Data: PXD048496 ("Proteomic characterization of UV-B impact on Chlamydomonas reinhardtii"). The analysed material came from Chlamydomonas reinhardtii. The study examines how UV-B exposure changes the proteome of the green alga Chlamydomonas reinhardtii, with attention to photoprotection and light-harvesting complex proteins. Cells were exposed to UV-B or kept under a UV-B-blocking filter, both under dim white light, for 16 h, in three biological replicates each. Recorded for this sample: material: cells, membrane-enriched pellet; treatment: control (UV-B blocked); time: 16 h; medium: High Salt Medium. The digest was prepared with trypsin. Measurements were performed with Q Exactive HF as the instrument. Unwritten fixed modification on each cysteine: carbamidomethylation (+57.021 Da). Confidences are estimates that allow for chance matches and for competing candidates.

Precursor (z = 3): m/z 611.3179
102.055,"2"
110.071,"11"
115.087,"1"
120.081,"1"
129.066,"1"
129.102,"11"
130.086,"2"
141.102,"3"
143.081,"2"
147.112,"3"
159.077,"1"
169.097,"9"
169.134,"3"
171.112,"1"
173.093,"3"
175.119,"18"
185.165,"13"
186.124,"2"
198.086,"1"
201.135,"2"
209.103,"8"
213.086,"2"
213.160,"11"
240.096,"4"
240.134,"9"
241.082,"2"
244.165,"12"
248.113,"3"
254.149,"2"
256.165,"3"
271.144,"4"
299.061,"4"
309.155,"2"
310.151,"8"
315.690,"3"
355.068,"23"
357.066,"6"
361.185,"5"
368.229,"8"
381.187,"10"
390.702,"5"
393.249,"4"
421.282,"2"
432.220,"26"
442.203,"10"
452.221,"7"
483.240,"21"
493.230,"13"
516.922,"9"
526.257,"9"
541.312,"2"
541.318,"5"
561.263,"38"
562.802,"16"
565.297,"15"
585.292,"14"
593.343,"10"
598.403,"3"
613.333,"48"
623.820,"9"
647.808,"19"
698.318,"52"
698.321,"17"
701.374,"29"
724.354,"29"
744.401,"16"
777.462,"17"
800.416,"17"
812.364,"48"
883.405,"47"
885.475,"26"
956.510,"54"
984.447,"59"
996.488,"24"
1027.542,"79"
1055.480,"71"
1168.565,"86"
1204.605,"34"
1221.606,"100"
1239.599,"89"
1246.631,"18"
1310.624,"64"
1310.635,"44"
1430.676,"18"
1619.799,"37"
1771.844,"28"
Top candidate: LVATHAALATANHEAADR (99%)
Formula: C77H126N26O26 | Monoisotopic mass: 1830.9337 Da | Precursor mass error: -1.0 ppm | Share of listed intensity explained: 53% | Stretches of unproven order: L1-V2, A16-D17
Fragment annotation:
ion	m/z
Imm-E	102.055
Imm-H	110.071
internal AA-28	115.087
internal AA	143.081
internal VA	171.112
internal AT	173.093
y1	175.119
a2	185.165
internal HA	209.103
b2	213.160
internal AAL	256.165
internal ATH	310.151
y3	361.185
internal ATHA	381.187
y4	432.220
y8^2	442.203
y15^3	516.922
y5	561.263
b6	593.343
y6	698.321
y14^2	724.354
b8	777.462
y7	812.364
y8	883.405
y9	984.447
y10	1055.480
y11	1168.565
y12-18	1221.606
y12	1239.599
y13	1310.635
y14-17	1430.676
y16	1619.799